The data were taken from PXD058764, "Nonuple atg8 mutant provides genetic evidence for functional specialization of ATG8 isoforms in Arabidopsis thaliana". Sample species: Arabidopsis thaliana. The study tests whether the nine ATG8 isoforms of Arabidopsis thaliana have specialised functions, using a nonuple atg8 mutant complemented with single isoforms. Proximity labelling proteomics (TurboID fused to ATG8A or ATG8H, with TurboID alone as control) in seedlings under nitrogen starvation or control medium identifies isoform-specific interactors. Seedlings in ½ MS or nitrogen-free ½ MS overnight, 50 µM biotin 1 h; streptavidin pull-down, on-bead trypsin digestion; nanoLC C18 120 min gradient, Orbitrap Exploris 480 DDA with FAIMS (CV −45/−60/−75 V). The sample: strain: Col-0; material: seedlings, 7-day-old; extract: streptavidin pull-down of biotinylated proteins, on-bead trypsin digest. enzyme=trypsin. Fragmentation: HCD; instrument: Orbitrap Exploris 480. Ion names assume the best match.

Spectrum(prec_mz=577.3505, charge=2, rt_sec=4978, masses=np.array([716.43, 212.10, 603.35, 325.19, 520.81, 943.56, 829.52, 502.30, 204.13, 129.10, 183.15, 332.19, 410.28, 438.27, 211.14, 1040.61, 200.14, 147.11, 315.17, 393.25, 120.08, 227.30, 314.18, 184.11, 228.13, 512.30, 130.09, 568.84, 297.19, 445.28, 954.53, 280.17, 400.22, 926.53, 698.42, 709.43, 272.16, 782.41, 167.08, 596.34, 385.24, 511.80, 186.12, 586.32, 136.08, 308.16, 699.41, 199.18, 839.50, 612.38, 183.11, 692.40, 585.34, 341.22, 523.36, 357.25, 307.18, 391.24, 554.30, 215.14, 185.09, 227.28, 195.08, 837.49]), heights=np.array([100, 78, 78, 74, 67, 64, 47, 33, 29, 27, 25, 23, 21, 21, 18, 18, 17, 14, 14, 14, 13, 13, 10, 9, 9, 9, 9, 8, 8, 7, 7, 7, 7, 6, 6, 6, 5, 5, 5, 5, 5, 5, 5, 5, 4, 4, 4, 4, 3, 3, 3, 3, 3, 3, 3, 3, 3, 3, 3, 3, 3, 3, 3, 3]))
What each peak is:
129.10  y1-H2O
130.09  y1-NH3
147.11  y1
183.15  a2
184.11  int. PN-CO
186.12  y2-H2O
200.14  int. NI-CO
204.13  y2
211.14  b2
212.10  int. PN
215.14  int. LT
228.13  int. NI
272.16  int. LTG
297.19  a3
307.18  b3-H2O
308.16  b3-NH3
314.18  y3-H2O
315.17  y3-NH3
325.19  b3
332.19  y3
341.22  int. NIL
385.24  int. ILTG
400.22  int. TGLQ
410.28  a4
438.27  b4
445.28  y4
502.30  y5
511.80  y10-H2O 2+
512.30  y10-NH3 2+
520.81  y10 2+
568.84  parent-NH3 2+
585.34  y6-H2O
586.32  y6-NH3
603.35  y6
692.40  b7-NH3
698.42  y7-H2O
699.41  y7-NH3
709.43  b7
716.43  y7
829.52  y8
926.53  y9-NH3
943.56  y9
1040.61  y10
Rank 1: LPNILTGLQGK
Estimated probability: 0.99
Modified residues: none | Formula: C52H92N14O15 | Calculated mass: 1152.6867 Da | Precursor mass error: -0.2 ppm | Share of listed intensity explained: 89% | Bonds covered: 10 of 10